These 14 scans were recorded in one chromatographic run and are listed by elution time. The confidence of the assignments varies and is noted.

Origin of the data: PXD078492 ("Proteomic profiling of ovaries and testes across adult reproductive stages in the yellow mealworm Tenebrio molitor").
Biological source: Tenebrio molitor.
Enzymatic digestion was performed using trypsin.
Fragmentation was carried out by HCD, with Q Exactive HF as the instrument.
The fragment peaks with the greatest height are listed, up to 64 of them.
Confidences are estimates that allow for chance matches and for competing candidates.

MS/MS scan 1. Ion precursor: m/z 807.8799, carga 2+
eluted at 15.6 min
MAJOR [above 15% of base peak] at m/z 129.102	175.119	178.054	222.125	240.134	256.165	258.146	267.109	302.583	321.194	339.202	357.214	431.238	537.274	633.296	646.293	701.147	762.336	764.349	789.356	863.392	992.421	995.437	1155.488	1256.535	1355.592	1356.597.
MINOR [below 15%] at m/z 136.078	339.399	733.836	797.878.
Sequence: EKVTYETESDQQR at M+2, 99%
Fragment assignments: 175.119: y1, 431.238: y3, 633.296: y5, 762.336: y6, 863.392: y7, 992.421: y8, 1155.488: y9, 1256.535: y10, 1355.592: y11, 258.146: b2, 357.214: b3, 733.836: y12-NH3++, 240.134: b2-H2O, 339.202: b3-H2O, 797.878: precursor-H2O++, 136.078: imm Y, 1356.597: y11 13C

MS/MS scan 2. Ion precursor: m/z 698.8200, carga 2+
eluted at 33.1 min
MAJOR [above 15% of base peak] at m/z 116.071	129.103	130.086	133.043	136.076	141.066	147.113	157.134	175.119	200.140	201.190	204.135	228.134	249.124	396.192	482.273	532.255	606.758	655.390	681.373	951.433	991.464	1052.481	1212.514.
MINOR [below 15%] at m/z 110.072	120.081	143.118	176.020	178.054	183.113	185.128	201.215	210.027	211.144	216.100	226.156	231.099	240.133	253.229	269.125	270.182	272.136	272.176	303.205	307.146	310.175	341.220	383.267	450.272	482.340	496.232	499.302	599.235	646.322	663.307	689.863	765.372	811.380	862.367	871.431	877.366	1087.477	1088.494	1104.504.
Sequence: ALC[+57.0215]TGEH[+57.0215]GFGYK, 70%
Fragment assignments: 147.113: y1, 310.175: y2, 765.372: y6, 951.433: y8, 1052.481: y9, 1212.514: y10, 606.758: y10++, 663.307: y11++, 185.128: b2, 1087.477: b10, 129.103: y1-H2O, 130.086: y1-NH3, 157.134: a2, 110.072: imm H, 120.081: imm F, 133.043: imm C(cam), 136.076: imm Y

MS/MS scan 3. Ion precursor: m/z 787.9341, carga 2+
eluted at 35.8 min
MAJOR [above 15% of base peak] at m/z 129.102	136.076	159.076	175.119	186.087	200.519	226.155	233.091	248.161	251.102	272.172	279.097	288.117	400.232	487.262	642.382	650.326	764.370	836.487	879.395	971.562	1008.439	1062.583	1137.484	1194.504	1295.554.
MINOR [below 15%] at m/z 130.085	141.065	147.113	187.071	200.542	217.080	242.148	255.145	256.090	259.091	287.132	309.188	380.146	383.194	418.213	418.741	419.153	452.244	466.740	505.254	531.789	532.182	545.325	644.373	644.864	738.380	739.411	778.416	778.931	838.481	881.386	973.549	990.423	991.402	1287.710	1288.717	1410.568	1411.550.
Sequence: ANTPKPEPPPPSITK at M+1, 99%
Fragment assignments: 147.113: y1, 248.161: y2, 545.325: y5, 642.382: y6, 836.487: y8, 418.741: y8++, 1062.583: y10, 531.789: y10++, 1287.710: y12, 644.373: y12++, 186.087: b2, 287.132: b3, 738.380: b7, 418.213: b8++, 466.740: b9++, 129.102: y1-H2O, 130.085: y1-NH3, 778.416: precursor-H2O++, 778.931: precursor-NH3++, 1288.717: y12 13C

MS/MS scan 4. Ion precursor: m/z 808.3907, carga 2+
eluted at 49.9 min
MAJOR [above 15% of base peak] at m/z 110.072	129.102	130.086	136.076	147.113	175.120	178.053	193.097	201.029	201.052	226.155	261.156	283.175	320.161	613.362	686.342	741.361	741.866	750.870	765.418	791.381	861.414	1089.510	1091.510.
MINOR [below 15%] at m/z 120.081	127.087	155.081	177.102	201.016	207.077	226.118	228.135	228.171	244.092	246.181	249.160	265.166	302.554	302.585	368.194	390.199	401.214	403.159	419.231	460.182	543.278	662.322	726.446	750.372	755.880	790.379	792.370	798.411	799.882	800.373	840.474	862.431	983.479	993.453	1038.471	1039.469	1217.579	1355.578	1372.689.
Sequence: DQGPKPMGAAGGFPER at M+1, 90%
Fragment assignments: 175.120: y1, 401.214: y3, 662.322: y6, 861.414: y9, 1089.510: y11, 686.342: y14++, 750.372: y15++, 244.092: b2, 741.361: y15-H2O++, 741.866: y15-NH3++, 993.453: b11-NH3, 283.175: int GPK, 120.081: imm F, 750.870: y15++ 13C

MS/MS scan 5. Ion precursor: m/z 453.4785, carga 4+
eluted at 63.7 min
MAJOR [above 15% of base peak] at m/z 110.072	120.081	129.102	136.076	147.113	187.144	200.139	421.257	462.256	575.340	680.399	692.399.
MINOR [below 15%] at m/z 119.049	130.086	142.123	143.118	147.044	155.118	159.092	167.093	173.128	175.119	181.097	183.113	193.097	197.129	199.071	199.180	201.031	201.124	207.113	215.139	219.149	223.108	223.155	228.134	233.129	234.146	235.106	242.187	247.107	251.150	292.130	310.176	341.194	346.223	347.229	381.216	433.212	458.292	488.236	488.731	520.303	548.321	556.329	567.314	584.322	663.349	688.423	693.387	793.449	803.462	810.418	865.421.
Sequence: HLLGYAYQPYTYH[+57.0215]K, 40%
Fragment assignments: 147.113: y1, 341.194: y2, 865.421: y6, 433.212: y6++, 251.150: b2, 421.257: b4, 584.322: b5, 129.102: y1-H2O, 130.086: y1-NH3, 488.236: y7-H2O++, 488.731: y7-NH3++, 346.223: b3-H2O, 223.155: a2, 556.329: a5, 292.130: int GYA, 110.072: imm H, 136.076: imm Y

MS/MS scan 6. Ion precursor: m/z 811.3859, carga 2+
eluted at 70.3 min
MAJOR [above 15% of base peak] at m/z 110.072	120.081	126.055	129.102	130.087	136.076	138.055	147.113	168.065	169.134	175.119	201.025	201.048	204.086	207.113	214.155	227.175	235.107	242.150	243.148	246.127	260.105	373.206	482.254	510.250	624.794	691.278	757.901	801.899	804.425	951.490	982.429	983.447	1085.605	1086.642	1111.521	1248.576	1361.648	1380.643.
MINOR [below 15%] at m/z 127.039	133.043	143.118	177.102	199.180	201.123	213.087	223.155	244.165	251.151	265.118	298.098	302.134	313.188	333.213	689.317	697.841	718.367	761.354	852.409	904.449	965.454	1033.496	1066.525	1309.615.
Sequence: VC[+57.0215]LHC[+57.0215]FGELTSAAR at M+1, 99%
Fragment assignments: 175.119: y1, 804.425: y8, 951.490: y9, 1111.521: y10, 1248.576: y11, 624.794: y11++, 1361.648: y12, 761.354: y13++, 260.105: b2, 510.250: b4, 482.254: a4, 373.206: int LTSA, 110.072: imm H, 120.081: imm F, 133.043: imm C(cam)

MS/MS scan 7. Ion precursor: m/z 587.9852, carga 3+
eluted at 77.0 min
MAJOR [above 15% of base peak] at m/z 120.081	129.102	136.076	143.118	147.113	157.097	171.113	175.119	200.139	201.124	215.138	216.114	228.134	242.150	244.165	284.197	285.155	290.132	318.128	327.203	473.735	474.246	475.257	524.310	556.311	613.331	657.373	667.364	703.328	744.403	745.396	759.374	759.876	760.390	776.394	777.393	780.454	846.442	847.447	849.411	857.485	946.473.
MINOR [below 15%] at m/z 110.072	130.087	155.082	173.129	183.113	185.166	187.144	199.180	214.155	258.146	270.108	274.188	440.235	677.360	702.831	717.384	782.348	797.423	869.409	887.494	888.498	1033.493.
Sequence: [+57.0215]-WKVEDPGIINLQHR, 35%
Fragment assignments: 175.119: y1, 440.235: y3, 667.364: y5, 780.454: y6, 524.310: y9++, 869.409: b7, 717.384: b12-NH3++, 216.114: a1, 110.072: imm H

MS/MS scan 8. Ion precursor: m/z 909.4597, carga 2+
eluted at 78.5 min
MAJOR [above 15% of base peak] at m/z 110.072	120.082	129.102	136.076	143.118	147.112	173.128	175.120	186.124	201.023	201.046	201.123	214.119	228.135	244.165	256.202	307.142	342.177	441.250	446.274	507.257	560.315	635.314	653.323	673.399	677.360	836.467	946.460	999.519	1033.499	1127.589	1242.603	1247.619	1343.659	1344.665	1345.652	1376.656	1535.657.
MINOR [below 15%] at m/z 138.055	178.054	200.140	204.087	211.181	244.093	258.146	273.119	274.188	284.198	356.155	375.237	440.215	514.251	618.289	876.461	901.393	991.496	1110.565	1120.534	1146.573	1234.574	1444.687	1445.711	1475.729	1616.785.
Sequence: SIGNTTDQYYLNATVR at M+2, 85%
Fragment assignments: 175.120: y1, 274.188: y2, 375.237: y3, 446.274: y4, 560.315: y5, 673.399: y6, 836.467: y7, 999.519: y8, 1127.589: y9, 1242.603: y10, 1343.659: y11, 1444.687: y12, 201.123: b2, 258.146: b3, 1110.565: y9-NH3, 173.128: a2, 273.119: int GNT, 440.215: int YYL, 136.076: imm Y, 1344.665: y11 13C

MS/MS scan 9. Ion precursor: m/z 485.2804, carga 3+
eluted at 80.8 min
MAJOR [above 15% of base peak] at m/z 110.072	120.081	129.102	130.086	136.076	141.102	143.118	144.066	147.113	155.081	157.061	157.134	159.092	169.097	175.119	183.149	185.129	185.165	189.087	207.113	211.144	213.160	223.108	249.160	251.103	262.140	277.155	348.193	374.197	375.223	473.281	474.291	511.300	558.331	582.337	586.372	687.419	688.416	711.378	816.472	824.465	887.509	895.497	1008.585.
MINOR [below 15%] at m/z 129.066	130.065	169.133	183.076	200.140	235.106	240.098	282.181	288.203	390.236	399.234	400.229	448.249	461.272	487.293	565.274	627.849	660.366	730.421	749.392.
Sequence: APLYLALEAHNLK at M+1, 99%
Fragment assignments: 147.113: y1, 511.300: y4, 582.337: y5, 711.378: y6, 824.465: y7, 895.497: y8, 448.249: y8++, 1008.585: y9, 169.097: b2, 282.181: b3, 558.331: b5, 129.102: y1-H2O, 130.086: y1-NH3, 141.102: a2, 348.193: int YLA, 390.236: int LYL, 487.293: int PLYL, 110.072: imm H, 136.076: imm Y

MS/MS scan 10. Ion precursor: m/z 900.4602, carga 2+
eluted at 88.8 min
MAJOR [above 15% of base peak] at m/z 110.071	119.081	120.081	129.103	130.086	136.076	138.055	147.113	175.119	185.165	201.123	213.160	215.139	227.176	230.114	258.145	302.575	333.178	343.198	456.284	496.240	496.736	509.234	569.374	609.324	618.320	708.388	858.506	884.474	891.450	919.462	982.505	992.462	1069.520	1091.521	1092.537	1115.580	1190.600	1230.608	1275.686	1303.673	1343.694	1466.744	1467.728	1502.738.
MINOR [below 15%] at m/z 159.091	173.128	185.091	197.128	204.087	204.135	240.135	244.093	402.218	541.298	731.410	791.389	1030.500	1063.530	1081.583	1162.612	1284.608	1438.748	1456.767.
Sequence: RFNFPENSVVLYGEK at M+1, 99%
Fragment assignments: 147.113: y1, 333.178: y3, 496.240: y4, 609.324: y5, 708.388: y6, 791.389: b6, 992.462: b8, 496.736: b8++, 1091.521: b9, 1190.600: b10, 1303.673: b11, 1466.744: b12, 129.103: y1-H2O, 130.086: y1-NH3, 258.145: y2-H2O, 1063.530: a9, 1275.686: a11, 1438.748: a12, 891.450: precursor-NH3++, 120.081: imm F, 136.076: imm Y

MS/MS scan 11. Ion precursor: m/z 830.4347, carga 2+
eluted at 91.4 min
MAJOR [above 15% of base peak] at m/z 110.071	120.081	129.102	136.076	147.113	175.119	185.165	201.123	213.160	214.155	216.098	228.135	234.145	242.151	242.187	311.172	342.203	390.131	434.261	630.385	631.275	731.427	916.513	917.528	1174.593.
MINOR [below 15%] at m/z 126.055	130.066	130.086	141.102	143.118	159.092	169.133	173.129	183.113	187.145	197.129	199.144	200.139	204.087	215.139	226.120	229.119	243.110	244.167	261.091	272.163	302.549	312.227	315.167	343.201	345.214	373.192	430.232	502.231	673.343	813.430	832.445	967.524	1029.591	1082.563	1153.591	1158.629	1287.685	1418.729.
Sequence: [+57.0215]-AIMEEIGQTPVSLSK, 75%
Fragment assignments: 147.113: y1, 234.145: y2, 434.261: y4, 630.385: y6, 731.427: y7, 916.513: y9, 1029.591: y10, 1158.629: y11, 1287.685: y12, 1418.729: y13, 242.151: b2, 373.192: b3, 502.231: b4, 631.275: b5, 129.102: y1-H2O, 130.086: y1-NH3, 214.155: a2, 390.131: int MEE

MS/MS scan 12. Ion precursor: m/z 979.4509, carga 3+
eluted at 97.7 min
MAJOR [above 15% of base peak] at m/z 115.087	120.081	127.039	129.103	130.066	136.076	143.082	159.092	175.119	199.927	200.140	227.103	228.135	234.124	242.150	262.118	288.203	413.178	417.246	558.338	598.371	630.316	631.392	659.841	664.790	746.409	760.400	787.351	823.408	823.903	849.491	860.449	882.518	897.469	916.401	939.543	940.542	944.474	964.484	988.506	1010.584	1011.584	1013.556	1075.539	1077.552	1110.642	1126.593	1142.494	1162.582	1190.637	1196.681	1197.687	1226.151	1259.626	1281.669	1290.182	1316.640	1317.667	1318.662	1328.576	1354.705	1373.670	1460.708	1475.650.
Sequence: IGESRDEEPEWFSGGPSSQNDTIELR at M+1, 99%
Fragment assignments: 175.119: y1, 288.203: y2, 417.246: y3, 746.409: y6, 860.449: y7, 988.506: y8, 1075.539: y9, 1162.582: y10, 1259.626: y11, 630.316: y11++, 1316.640: y12, 1373.670: y13, 1460.708: y14, 787.351: b7, 916.401: b8, 1142.494: b10, 1328.576: b11, 664.790: b11++, 1475.650: b12, 227.103: int EP, 120.081: imm F, 159.092: imm W

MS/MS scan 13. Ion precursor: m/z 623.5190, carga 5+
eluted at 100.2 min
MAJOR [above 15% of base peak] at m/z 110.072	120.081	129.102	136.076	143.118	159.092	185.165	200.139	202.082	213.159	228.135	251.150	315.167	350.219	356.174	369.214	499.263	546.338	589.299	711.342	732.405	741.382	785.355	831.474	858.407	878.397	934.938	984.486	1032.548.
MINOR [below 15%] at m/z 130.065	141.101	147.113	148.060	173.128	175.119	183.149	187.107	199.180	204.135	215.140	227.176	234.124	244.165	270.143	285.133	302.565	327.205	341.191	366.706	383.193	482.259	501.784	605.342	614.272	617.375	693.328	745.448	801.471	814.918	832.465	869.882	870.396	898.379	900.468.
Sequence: LHVPVADVSNIVIWGNHSSTQFPDASHGK at M+1, 99%
Fragment assignments: 147.113: y1, 204.135: y2, 341.191: y3, 499.263: y5, 711.342: y7, 356.174: y7++, 858.407: y8, 785.355: y15++, 878.397: y16++, 934.938: y17++, 251.150: b2, 350.219: b3, 546.338: b5, 617.375: b6, 732.405: b7, 366.706: b7++, 831.474: b8, 1032.548: b10, 129.102: y1-H2O, 187.107: y2-NH3, 693.328: y7-H2O, 869.882: y16-NH3++, 185.165: int IV-CO, 200.139: int NI-CO, 202.082: int SN, 213.159: int IV, 228.135: int NI, 315.167: int SNI, 327.205: int NIV, 383.193: int PVAD, 482.259: int PVADV, 110.072: imm H, 120.081: imm F, 159.092: imm W

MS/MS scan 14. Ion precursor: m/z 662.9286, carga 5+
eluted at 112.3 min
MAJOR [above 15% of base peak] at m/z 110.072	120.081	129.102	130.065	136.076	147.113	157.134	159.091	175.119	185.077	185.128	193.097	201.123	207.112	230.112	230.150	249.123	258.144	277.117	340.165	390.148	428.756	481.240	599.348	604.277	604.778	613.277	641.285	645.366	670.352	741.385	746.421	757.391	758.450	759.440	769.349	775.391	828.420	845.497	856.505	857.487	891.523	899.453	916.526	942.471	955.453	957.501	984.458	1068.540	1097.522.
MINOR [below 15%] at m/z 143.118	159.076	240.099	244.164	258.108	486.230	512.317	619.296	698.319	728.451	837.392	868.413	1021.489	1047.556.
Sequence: QEPSGENALDEVKKEEGDALSALASAALDHSK at M+1, 60%
Fragment assignments: 147.113: y1, 486.230: y4, 670.352: y6, 741.385: y7, 828.420: y8, 899.453: y9, 258.108: b2, 129.102: y1-H2O, 240.099: b2-H2O, 230.112: a2, 110.072: imm H